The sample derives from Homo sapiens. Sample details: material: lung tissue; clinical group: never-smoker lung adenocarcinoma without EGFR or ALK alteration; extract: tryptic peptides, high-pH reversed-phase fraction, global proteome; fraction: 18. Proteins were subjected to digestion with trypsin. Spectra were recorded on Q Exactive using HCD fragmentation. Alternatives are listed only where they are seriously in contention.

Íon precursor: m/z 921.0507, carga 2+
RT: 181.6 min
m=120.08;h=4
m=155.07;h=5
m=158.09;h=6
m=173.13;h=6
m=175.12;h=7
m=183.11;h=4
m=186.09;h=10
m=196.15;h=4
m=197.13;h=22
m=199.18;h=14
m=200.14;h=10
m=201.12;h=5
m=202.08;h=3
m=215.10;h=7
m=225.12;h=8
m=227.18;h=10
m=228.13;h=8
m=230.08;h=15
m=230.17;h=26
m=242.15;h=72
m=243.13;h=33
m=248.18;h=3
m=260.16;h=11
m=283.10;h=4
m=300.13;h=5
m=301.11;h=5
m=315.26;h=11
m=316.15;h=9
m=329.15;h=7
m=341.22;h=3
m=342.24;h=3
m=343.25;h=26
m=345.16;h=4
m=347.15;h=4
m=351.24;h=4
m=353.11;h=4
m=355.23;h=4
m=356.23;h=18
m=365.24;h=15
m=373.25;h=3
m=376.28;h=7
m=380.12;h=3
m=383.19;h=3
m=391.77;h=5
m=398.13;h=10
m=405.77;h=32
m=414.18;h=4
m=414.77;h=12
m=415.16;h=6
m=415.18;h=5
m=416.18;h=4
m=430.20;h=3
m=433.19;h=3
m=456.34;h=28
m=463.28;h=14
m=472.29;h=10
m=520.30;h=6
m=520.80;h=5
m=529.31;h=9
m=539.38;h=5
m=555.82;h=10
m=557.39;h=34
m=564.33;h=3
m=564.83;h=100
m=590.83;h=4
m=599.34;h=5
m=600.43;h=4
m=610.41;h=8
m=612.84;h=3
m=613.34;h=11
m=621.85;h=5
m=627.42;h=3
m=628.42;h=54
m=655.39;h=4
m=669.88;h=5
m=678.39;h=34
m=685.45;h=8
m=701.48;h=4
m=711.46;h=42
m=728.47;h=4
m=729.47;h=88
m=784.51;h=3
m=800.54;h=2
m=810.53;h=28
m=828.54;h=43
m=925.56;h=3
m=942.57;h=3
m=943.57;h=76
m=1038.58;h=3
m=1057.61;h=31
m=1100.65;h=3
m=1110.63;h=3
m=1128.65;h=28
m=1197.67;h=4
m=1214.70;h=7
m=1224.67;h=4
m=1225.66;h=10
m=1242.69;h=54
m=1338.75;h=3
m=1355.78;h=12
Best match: [TMT6plex]-ILTATVDNANILLQI
Conf.: secure
Precursor mass error: -0.2 ppm
Explained intensity: 66%
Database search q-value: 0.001
Species: Homo sapiens
Peptide ends: one end was not made by the enzyme
Matched peaks:
b(5)	729.47
b(7)	943.57
y(2)-H2O	242.15
b(4)	628.42
b(10)	1242.69
b(6)	828.54
b(5)-H2O	711.46
b(3)	557.39
y(2)-NH3	243.13
b(8)	1057.61
b(2)	456.34
b(6)-H2O	810.53
b(9)	1128.65
b(1)	343.25
cleaved tag	230.17
DN internal	230.08
IL-CO internal	199.18
b(11)	1355.78
y(2)	260.16
a(1)	315.26
NA internal	186.09
b(10)-NH3	1225.66
IL internal	227.18
NI-CO internal	200.14
TVD internal	316.15
b(4)-H2O	610.41
NI internal	228.13
a(10)	1214.70
VD internal	215.10
VDN internal	329.15
TV-CO internal	173.13
NA-CO internal	158.09
DNAN internal	415.16
TV internal	201.12
b(3)-H2O	539.38
NAN internal	300.13
DNA internal	301.11
a(5)	701.48
b(10)-H2O	1224.67
y(3)-H2O	355.23
a(4)	600.43
TV-H2O internal	183.11
DN-CO internal	202.08
b(7)-H2O	925.56
b(9)-H2O	1110.63
a(9)	1100.65
y(3)	373.25
TVDN internal	430.20
NIL internal	341.22
b(11)-NH3	1338.75